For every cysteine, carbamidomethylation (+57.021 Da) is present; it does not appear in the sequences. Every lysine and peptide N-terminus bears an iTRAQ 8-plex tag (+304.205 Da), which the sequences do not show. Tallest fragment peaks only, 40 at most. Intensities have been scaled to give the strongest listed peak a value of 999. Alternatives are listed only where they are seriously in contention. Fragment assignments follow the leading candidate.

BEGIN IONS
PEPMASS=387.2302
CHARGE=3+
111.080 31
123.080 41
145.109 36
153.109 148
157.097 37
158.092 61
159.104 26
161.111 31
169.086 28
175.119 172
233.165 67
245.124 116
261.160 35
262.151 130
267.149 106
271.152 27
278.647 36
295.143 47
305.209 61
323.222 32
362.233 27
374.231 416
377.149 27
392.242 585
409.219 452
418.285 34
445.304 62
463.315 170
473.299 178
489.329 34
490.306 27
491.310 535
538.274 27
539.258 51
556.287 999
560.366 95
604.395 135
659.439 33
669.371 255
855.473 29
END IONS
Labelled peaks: 158.092 -> y1-NH3, 175.119 -> y1, 233.165 -> internal-IF-CO, 245.124 -> y2-NH3, 261.160 -> internal-IF, 262.151 -> y2, 267.149 -> internal-FF-CO, 278.647 -> y4(2+), 295.143 -> internal-FF, 392.242 -> b1, 409.219 -> y3, 463.315 -> a2, 473.299 -> b2-H2O, 491.310 -> b2, 538.274 -> y4-H2O, 539.258 -> y4-NH3, 556.287 -> y4, 604.395 -> b3, 669.371 -> y5
Shortlist:
#1 SVIFFSR	99%
Modified residues: only the fixed ones; Calculated monoisotopic mass: 1158.6704 Da; Error: -1.4 ppm; Explained intensity: 76%; Bonds covered: 6 of 6; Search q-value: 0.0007; Protein match: BZIP domain-containing protein (PTTT1_LOCUS26156, A0A8J9SN82); Protein positions: 33-39; Precursor neutral mass: 1158.669 Da

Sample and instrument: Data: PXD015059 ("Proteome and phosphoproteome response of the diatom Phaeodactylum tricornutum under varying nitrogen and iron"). This sample is of Phaeodactylum tricornutum origin. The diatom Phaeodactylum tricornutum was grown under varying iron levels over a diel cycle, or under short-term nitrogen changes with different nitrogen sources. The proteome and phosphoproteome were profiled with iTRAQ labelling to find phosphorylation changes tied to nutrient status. Recorded for this sample: material: cells. The sample was digested using trypsin. For these measurements the instrument was LTQ Orbitrap Velos.